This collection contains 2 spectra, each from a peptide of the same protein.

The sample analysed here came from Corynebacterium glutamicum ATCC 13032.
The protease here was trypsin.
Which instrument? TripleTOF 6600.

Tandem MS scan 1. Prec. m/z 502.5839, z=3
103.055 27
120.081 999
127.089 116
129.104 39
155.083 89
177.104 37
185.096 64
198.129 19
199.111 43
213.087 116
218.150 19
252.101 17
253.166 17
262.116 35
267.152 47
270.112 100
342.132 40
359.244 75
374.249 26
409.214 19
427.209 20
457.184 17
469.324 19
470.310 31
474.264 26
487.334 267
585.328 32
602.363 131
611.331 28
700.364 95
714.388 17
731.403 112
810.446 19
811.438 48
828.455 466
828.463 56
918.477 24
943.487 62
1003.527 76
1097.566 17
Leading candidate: GGFFGPDPEDIRAK
Certainty: firm
Peak assignments:
imm F	120.081
int. GP	155.083
int. PD	213.087
y2	218.150
b3	262.116
int. DPE	342.132
y3	374.249
y4-H2O	469.324
y4-NH3	470.310
y4	487.334
y5-NH3	585.328
y5	602.363
y6-NH3	714.388
y6	731.403
y7-H2O	810.446
y7-NH3	811.438
y7	828.455
y8	943.487
y10	1097.566

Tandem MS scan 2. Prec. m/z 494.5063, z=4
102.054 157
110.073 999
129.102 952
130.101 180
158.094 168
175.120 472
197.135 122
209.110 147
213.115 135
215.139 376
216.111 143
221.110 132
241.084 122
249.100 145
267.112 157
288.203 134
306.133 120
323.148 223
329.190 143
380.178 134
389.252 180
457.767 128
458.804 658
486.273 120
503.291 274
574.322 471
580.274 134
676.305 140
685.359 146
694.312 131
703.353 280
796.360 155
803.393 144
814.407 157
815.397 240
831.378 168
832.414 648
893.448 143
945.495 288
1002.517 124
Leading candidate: AKEIEHANHIEEANTLR
Certainty: firm
Peak assignments:
imm E	102.054
imm H	110.073
y1-NH3	158.094
y1	175.120
int. TL	215.139
y2	288.203
int. HAN	323.148
y3	389.252
y4-NH3	486.273
y4	503.291
y5	574.322
y6-H2O	685.359
y7-H2O	814.407
y7-NH3	815.397
y7	832.414
b8	893.448
y8	945.495

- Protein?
  Cytochrome bc1 complex cytochrome b subunit (qcrB, Q79VE9).

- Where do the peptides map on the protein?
  GGFFGPDPEDIRAK (493-506), AKEIEHANHIEEANTLR (507-523).

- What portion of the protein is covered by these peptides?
  31 out of 539 residues (6%).